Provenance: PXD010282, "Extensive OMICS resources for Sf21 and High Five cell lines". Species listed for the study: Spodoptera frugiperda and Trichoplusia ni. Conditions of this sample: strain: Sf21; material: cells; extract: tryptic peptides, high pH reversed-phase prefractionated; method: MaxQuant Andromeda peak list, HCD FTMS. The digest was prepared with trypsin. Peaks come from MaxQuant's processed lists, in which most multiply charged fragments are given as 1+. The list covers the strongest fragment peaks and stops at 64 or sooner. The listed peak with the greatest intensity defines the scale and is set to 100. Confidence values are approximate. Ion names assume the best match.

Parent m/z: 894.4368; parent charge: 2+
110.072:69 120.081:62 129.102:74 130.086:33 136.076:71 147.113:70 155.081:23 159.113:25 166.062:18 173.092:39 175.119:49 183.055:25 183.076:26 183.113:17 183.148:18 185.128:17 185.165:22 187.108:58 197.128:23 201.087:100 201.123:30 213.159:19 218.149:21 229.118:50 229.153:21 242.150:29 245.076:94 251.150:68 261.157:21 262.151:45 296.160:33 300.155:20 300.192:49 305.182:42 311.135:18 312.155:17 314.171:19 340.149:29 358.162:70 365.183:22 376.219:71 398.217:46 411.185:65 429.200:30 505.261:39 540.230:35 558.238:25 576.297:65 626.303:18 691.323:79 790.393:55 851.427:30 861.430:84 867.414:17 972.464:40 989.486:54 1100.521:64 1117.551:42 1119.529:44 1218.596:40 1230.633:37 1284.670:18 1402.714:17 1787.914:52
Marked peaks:
201.087 → b2
245.076 → DE internal
861.430 → y9
691.323 → y7
129.102 → y1-H2O
376.219 → y4
147.113 → y1
358.162 → LDE internal
576.297 → y6
411.185 → b4-H2O
1100.521 → y11-NH3
790.393 → y8
989.486 → y10
229.118 → LD internal
1117.551 → y11
305.182 → y3
972.464 → y10-NH3
505.261 → y5
173.092 → a2
1230.633 → y12
540.230 → b5-H2O
296.160 → b3-H2O
130.086 → y1-NH3
201.123 → y2-NH3
429.200 → b4
242.150 → LQ internal
340.149 → LDE-H2O internal
183.076 → b2-H2O
558.238 → b5
218.149 → y2
300.155 → ALD internal
314.171 → b3
185.128 → AL internal
Top candidate: EALDELQQAVDAEASAK (99%)
Modified residues: none; Chemical formula: C74H122N20O31; Intensity explained: 60%; Bonds covered: 15 of 16